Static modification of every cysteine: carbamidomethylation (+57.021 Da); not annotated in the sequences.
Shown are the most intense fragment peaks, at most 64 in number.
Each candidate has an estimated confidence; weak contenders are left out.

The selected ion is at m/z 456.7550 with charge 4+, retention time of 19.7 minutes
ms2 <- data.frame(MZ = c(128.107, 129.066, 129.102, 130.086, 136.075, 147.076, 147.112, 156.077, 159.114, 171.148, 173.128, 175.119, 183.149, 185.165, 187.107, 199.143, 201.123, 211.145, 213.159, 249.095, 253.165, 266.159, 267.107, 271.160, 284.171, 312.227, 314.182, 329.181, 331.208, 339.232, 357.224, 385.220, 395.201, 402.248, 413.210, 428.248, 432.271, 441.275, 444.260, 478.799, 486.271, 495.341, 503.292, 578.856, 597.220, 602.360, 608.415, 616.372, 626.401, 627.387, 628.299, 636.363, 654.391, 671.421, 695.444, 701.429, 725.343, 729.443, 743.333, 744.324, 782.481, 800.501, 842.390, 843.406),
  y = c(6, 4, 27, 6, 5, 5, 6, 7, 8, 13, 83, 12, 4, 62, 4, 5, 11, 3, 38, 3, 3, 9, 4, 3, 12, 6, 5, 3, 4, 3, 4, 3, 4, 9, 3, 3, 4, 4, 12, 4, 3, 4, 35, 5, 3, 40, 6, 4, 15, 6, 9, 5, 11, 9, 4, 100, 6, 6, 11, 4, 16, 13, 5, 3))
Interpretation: SLSSLRPIKVDSQEHK
Assignment confidence: 90%
PTMs: none
Chemical formula: C78H134N24O26
Error: +0.4 ppm
Explained intensity: 27%
Bonds covered: 7 of 15
Protein match: Beta-crystallin B2 (Crybb2, P62696)
Location: 93-108
Species: Mus musculus
Precursor neutral mass: 1822.991 Da
Peptide ends: one end was not made by the enzyme
Matched peaks:
a2 173.13
y1-H2O 129.10
y2 284.17
b2 201.12
y6 743.33
y5 628.30
y2-H2O 266.16
y1-NH3 130.09
y1 147.11
y7 842.39
b6-NH3²⁺ 314.18
y3-H2O 395.20
int RPIK 495.34
int SLR 357.22
y3 413.21

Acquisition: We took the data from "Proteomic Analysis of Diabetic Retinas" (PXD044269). Organism(s): Mus musculus. Sample details: strain: C57BL/6J; material: retina; extract: global proteome (no glycan enrichment). Peptides were generated by digestion with trypsin. Note that the data were acquired on LTQ Orbitrap Velos with HCD fragmentation.